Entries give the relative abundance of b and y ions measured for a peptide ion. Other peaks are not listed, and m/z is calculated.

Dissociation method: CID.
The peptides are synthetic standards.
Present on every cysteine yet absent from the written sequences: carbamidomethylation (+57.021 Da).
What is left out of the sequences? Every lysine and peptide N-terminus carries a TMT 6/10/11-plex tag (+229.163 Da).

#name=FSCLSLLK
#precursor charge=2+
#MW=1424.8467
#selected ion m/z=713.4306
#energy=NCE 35
|mass|INTENSITY (%)|label|
|:---|:---|:---|
|376.276|76|y1+|
|377.239|67|b1+|
|464.271|23|b2+|
|481.799|1|y6++|
|489.360|53|y2+|
|602.444|23|y3+|
|624.301|31|b3+|
|689.476|55|y4+|
|737.385|25|b4+|
|802.560|20|y5+|
|824.417|21|b5+|
|937.501|23|b6+|
|962.591|15|y6+|
|1049.623|25|y7+|
|1050.586|100|b7+|

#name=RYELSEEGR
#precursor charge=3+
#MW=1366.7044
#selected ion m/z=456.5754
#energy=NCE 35
|mass|INTENSITY (%)|label|
|:---|:---|:---|
|175.119|3|y1+|
|193.639|4|b1++|
|232.140|35|y2+|
|275.171|3|b2++|
|339.692|30|b3++|
|361.183|15|y3+|
|386.271|2|b1+|
|396.234|6|b4++|
|439.750|7|b5++|
|490.226|12|y4+|
|491.727|5|y8++|
|504.272|38|b6++|
|568.793|100|b7++|
|577.258|19|y5+|
|597.304|14|b8++|
|690.342|11|y6+|
|819.384|1|y7+|

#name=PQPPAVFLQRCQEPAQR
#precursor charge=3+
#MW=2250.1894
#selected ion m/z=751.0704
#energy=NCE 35
|mass|INTENSITY (%)|label|
|:---|:---|:---|
|455.282|20|b2+|
|471.267|43|y4+|
|522.754|1|y8++|
|586.783|2|y9++|
|600.310|4|y5+|
|643.325|2|y10++|
|682.406|9|b10++|
|716.859|3|y11++|
|720.424|14|b5+|
|728.369|7|y6+|
|766.394|1|y12++|
|801.912|1|y13++|
|819.493|12|b6+|
|826.451|10|b12++|
|850.438|4|y14++|
|888.399|8|y7+|
|890.972|100|b13++|
|898.965|53|y15++|
|939.498|3|b14++|
|962.994|5|y16++|
|966.561|13|b7+|
|975.017|13|b15++|
|1039.046|31|b16++|
|1079.645|5|b8+|
|1207.704|2|b9+|

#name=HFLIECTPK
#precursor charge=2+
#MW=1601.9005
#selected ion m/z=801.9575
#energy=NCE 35
|mass|INTENSITY (%)|label|
|:---|:---|:---|
|367.229|45|b1+|
|367.707|4|y4++|
|376.276|40|y1+|
|473.328|100|y2+|
|514.298|44|b2+|
|515.273|7|b6++|
|545.312|3|y7++|
|574.376|17|y3+|
|614.323|3|b8++|
|618.847|19|y8++|
|627.382|69|b3+|
|734.407|65|y4+|
|740.466|56|b4+|
|863.449|73|y5+|
|869.508|63|b5+|
|976.534|61|y6+|
|1029.539|18|b6+|
|1089.618|54|y7+|
|1130.587|19|b7+|
|1227.639|21|b8+|
|1236.686|64|y8+|

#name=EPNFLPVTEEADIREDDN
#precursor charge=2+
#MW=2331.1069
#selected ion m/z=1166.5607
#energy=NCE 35
|mass|INTENSITY (%)|label|
|:---|:---|:---|
|359.213|19|b1+|
|456.266|1|b2+|
|570.308|8|b3+|
|648.258|4|y5+|
|717.377|35|b4+|
|761.342|58|y6+|
|830.461|69|b5+|
|876.369|3|y7+|
|920.986|11|b14++|
|927.514|3|b6+|
|947.406|5|y8+|
|985.507|13|b15++|
|987.458|6|y17++|
|1026.582|13|b7+|
|1043.021|99|b16++|
|1076.449|6|y9+|
|1100.534|96|b17++|
|1127.630|6|b8+|
|1205.492|2|y10+|
|1256.672|15|b9+|
|1306.539|6|y11+|
|1385.715|14|b10+|
|1405.608|1|y12+|
|1456.752|5|b11+|
|1502.661|45|y13+|
|1571.779|100|b12+|
|1615.745|6|y14+|
|1684.863|5|b13+|
|1762.813|2|y15+|
|1973.909|18|y17+|

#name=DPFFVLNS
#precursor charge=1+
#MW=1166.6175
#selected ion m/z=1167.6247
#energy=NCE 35
|mass|INTENSITY (%)|label|
|:---|:---|:---|
|345.197|11|b1+|
|442.250|2|b2+|
|589.318|16|b3+|
|736.387|76|b4+|
|823.435|13|y7+|
|835.455|100|b5+|
|948.539|70|b6+|
|1062.582|58|b7+|

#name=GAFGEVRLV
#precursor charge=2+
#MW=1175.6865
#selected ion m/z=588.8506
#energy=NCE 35
|mass|INTENSITY (%)|label|
|:---|:---|:---|
|231.170|2|y2+|
|287.192|3|b1+|
|358.229|6|b2+|
|387.271|6|y3+|
|473.769|48|b7++|
|486.340|84|y4+|
|505.297|8|b3+|
|530.311|9|b8++|
|562.319|6|b4+|
|672.404|4|y6+|
|691.361|100|b5+|
|790.430|10|b6+|
|819.472|8|y7+|
|890.509|4|y8+|

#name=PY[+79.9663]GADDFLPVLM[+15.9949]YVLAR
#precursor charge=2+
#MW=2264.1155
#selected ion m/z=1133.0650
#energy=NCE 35
|mass|INTENSITY (%)|label|
|:---|:---|:---|
|359.240|6|y3+|
|458.309|4|y4+|
|490.784|7|y8++|
|539.310|3|y9++|
|570.253|9|b2+|
|621.372|10|y5+|
|627.274|7|b3+|
|669.386|4|y11++|
|698.311|8|b4+|
|726.900|2|y12++|
|768.407|10|y6+|
|784.413|4|y13++|
|813.338|69|b5+|
|848.442|18|y15++|
|881.491|11|y7+|
|928.365|100|b6+|
|969.957|11|y16++|
|980.560|6|y8+|
|1075.433|59|b7+|
|1077.613|80|y9+|
|1188.518|99|b8+|
|1190.697|16|y10+|
|1285.570|4|b9+|
|1337.765|58|y11+|
|1384.639|20|b10+|
|1452.792|46|y12+|
|1497.723|13|b11+|
|1567.819|7|y13+|
|1638.856|2|y14+|
|1644.758|5|b12+|
|1695.877|4|y15+|
|1807.822|5|b13+|
|1906.890|6|b14+|
|1938.907|1|y16+|

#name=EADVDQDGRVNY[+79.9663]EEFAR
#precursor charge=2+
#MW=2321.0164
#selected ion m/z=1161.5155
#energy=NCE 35
|mass|INTENSITY (%)|label|
|:---|:---|:---|
|359.213|1|b1+|
|393.224|3|y3+|
|430.250|3|b2+|
|522.267|8|y4+|
|545.277|40|b3+|
|632.280|1|y9++|
|644.345|5|b4+|
|651.310|5|y5+|
|660.790|8|y10++|
|759.372|75|b5+|
|782.333|3|y12++|
|887.431|8|b6+|
|889.381|16|y14++|
|894.339|3|y6+|
|900.886|13|b13++|
|946.894|1|y15++|
|965.407|2|b14++|
|982.413|16|y16++|
|1002.458|100|b7+|
|1008.382|4|y7+|
|1038.941|3|b15++|
|1059.479|1|b8+|
|1074.460|6|b16++|
|1107.451|17|y8+|
|1215.580|7|b9+|
|1263.552|1|y9+|
|1314.649|3|b10+|
|1320.573|76|y10+|
|1428.692|2|b11+|
|1435.600|3|y11+|
|1563.659|16|y12+|
|1671.721|1|b12+|
|1678.686|3|y13+|
|1777.754|15|y14+|
|1800.764|1|b13+|
|1892.781|1|y15+|
|1929.807|2|b14+|
|1963.818|2|y16+|

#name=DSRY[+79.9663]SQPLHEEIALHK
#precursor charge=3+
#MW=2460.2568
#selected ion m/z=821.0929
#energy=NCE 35
|mass|INTENSITY (%)|label|
|:---|:---|:---|
|257.171|1|y2++|
|313.713|5|y3++|
|345.197|29|b1+|
|376.276|39|y1+|
|405.774|3|y5++|
|432.229|1|b2+|
|459.700|3|b5++|
|470.295|3|y6++|
|513.335|80|y2+|
|523.729|11|b6++|
|534.816|8|y7++|
|572.255|8|b7++|
|588.330|2|b3+|
|603.346|22|y8++|
|626.419|53|y3+|
|628.797|15|b8++|
|659.888|6|y9++|
|697.456|91|y4+|
|708.414|32|y10++|
|761.848|47|b10++|
|772.443|63|y11++|
|810.540|26|y5+|
|826.369|26|b11++|
|831.360|2|b4+|
|882.911|62|b12++|
|918.392|100|b5+|
|937.474|2|y13++|
|939.582|35|y6+|
|974.972|90|b14++|
|1015.525|1|y14++|
|1043.501|34|b15++|
|1046.451|25|b6+|
|1059.041|60|y15++|
|1068.625|25|y7+|
|1143.503|4|b7+|
|1205.684|10|y8+|
|1256.587|14|b8+|
|1318.768|1|y9+|
|1393.646|3|b9+|
|1415.821|5|y10+|
|1522.689|1|b10+|

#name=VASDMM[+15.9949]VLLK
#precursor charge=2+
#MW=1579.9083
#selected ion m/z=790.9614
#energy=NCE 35
|mass|INTENSITY (%)|label|
|:---|:---|:---|
|329.239|18|b1+|
|376.276|42|y1+|
|400.276|10|b2+|
|487.308|8|b3+|
|489.360|27|y2+|
|602.335|100|b4+|
|626.846|1|y9++|
|701.512|11|y4+|
|733.375|13|b5+|
|848.548|6|y5+|
|880.411|6|b6+|
|979.588|48|y6+|
|1092.563|15|b8+|
|1094.615|6|y7+|
|1181.647|12|y8+|
|1205.647|21|b9+|
|1252.684|18|y9+|